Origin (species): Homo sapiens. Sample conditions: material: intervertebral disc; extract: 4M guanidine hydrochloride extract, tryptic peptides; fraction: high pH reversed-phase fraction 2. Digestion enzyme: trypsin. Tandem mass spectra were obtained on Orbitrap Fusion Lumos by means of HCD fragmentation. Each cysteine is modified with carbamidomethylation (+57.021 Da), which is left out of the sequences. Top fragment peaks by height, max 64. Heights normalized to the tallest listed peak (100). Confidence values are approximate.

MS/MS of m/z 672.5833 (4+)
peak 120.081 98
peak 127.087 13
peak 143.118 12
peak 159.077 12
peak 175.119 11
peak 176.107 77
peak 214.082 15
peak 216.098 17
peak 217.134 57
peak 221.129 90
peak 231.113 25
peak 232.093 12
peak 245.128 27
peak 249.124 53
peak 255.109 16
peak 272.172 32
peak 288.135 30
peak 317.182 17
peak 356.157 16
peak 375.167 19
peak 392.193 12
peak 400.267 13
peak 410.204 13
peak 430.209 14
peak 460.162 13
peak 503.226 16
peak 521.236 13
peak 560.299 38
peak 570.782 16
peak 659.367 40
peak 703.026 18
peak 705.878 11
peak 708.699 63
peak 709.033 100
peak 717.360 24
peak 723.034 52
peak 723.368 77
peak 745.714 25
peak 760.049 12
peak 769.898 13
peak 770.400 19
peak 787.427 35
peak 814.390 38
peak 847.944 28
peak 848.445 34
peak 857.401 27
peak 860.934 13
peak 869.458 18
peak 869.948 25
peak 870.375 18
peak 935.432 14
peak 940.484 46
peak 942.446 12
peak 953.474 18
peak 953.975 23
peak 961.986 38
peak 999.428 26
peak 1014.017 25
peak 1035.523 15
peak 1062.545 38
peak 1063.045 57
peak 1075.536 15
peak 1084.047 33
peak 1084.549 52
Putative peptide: none found
Precursor neutral mass: 2686.304 Da